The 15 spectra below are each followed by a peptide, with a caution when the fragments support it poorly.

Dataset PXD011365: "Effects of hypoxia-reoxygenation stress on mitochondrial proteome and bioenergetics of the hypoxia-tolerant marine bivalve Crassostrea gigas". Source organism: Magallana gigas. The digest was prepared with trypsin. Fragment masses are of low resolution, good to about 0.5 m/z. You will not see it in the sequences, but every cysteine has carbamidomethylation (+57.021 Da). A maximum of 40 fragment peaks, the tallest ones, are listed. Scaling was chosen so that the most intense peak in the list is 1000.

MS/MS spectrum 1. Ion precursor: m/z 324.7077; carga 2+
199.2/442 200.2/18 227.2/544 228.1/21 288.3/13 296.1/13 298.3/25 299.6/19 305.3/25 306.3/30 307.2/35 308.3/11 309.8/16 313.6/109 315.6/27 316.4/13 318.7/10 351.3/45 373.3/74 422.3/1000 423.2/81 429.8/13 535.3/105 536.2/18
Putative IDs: unidentified

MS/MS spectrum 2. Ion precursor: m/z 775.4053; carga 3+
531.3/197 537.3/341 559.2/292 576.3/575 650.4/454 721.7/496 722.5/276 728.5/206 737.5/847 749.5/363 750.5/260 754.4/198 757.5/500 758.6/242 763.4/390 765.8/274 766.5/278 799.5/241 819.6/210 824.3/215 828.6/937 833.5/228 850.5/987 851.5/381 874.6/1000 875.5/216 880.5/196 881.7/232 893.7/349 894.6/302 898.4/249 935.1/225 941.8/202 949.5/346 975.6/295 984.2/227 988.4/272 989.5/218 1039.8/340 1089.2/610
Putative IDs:
- QGQYVPMAIEEQVTVIYAGVK picked at isotope +1 | highly likely
What each peak is: 874.6 (y16^2); 850.5 (y8); 828.6 (b15-H2O^2); 737.5 (b13^2); 1089.2 (b20^2); 576.3 (b5); 650.4 (y6); 851.5 (y8 13C); 749.5 (y7); 949.5 (y9); 537.3 (y5); 1039.8 (b19^2); 975.6 (b17^2); 559.2 (b10^2 or b5-NH3); 988.4 (b9); 989.5 (b9 13C); 728.5 (b13-H2O^2)

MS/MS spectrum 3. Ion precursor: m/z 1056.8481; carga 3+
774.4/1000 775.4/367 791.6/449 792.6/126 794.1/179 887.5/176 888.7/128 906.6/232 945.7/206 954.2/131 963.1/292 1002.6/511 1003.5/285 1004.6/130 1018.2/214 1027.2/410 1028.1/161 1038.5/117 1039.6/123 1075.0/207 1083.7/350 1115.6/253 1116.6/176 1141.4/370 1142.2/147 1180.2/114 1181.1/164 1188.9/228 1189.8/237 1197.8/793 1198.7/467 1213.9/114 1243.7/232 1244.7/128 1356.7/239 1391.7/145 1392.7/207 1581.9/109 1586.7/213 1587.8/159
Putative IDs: unidentified

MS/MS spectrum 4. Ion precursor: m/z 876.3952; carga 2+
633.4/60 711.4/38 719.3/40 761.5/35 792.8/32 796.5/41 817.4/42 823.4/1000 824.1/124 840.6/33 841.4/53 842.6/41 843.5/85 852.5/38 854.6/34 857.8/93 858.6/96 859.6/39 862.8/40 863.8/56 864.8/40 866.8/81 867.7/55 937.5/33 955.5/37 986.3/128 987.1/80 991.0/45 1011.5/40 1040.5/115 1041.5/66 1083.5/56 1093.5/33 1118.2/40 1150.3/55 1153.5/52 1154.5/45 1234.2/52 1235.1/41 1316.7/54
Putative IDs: no peptide assigned

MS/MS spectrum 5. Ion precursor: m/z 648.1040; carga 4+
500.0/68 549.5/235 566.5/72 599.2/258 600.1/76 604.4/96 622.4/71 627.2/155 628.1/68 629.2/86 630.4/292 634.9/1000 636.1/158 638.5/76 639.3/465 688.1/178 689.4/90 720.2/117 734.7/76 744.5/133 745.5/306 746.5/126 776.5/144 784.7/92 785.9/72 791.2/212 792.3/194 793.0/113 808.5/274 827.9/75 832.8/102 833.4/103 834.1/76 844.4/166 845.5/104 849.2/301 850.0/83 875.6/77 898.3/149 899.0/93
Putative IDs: unknown

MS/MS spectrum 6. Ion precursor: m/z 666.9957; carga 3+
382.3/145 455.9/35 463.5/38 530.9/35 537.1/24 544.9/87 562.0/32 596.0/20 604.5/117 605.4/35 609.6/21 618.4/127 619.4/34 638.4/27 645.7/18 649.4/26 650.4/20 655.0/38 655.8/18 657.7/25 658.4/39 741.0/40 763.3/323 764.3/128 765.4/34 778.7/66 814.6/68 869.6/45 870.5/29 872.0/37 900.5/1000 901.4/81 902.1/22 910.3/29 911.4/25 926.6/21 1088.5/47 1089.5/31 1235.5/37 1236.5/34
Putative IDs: unassigned

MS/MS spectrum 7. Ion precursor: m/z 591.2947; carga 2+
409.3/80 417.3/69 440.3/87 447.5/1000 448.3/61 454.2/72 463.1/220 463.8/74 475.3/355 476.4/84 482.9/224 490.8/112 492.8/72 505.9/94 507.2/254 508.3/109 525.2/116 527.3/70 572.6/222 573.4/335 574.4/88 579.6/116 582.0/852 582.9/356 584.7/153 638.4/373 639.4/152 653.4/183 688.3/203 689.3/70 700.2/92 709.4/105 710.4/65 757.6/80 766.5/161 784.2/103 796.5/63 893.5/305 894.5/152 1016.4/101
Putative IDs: no confident match

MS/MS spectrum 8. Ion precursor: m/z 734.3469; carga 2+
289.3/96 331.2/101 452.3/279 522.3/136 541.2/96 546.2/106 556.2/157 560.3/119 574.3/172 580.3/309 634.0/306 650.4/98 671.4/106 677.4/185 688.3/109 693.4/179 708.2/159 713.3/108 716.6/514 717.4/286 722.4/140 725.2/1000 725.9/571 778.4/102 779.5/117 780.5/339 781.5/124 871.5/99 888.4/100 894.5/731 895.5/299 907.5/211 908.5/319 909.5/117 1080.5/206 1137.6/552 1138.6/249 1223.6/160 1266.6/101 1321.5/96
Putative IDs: unidentified

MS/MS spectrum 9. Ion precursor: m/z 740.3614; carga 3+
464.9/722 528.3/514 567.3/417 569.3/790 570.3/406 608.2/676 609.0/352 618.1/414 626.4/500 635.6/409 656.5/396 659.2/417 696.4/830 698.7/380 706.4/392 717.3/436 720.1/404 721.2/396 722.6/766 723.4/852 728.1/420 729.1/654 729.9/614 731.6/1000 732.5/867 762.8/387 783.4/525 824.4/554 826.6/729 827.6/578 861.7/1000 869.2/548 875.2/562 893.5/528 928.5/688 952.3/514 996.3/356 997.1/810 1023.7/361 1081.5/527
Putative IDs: unidentified

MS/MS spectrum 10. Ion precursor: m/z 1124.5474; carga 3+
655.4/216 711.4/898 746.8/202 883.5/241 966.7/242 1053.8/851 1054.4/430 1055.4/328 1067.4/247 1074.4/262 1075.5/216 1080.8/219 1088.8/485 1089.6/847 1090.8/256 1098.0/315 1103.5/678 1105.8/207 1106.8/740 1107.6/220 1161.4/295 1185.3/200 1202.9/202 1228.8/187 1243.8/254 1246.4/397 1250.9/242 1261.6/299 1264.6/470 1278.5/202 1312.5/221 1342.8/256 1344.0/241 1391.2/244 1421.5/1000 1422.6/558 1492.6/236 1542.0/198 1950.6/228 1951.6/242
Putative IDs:
- YTIIVSATASDAAPLQYLAPYSGCAMGEFFR picked at isotope +1 | highly likely
What each peak is: 1421.5 (y12); 711.4 (y12^2); 1053.8 (y18^2); 1089.6 (y19^2); 1422.6 (y12 13C); 1264.6 (b13); 1261.6 (y23^2); 1161.4 (y10); 1074.4 (y9); 1391.2 (y26^2); 966.7 (b19-H2O^2); 883.5 (b17^2); 1492.6 (y13); 1312.5 (y24^2); 655.4 (y5); 1075.5 (y9 13C); 1105.8 (b21^2); 746.8 (y13^2)

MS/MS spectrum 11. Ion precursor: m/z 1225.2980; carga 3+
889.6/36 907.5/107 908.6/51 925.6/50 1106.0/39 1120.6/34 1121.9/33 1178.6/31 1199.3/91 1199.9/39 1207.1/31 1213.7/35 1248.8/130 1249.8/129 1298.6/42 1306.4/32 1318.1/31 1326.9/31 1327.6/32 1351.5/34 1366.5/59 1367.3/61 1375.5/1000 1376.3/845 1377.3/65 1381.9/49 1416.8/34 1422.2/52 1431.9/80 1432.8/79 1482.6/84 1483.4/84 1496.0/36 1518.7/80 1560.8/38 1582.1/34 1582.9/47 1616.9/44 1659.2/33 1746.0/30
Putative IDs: no reliable match

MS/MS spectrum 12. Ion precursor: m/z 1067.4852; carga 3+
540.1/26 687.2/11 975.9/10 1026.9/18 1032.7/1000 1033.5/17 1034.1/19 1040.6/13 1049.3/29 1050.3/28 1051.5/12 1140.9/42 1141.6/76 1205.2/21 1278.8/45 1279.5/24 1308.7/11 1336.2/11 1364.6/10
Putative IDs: unidentified

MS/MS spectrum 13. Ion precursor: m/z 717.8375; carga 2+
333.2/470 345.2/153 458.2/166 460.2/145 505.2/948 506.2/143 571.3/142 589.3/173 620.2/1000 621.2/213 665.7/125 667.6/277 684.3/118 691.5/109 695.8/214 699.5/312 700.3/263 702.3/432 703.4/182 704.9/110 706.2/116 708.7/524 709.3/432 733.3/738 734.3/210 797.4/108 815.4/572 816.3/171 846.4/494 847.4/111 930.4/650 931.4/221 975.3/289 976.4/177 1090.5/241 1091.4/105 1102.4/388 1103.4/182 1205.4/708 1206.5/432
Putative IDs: no peptide assigned

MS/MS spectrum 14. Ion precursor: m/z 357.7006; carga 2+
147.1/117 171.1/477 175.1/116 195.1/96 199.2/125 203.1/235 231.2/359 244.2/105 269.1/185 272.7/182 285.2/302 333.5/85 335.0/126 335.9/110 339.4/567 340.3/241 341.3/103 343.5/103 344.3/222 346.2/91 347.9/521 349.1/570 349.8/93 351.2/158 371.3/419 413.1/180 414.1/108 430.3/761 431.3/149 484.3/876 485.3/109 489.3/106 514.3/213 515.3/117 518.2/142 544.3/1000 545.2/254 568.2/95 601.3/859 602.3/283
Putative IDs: unassigned

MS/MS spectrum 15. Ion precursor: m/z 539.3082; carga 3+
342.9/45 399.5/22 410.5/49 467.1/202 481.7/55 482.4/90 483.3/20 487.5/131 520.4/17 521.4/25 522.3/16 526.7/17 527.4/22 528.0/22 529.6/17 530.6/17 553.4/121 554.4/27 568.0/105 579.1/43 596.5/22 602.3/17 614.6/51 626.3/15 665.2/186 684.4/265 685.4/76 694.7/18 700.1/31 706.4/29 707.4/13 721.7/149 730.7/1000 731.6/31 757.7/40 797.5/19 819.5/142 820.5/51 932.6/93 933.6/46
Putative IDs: unassigned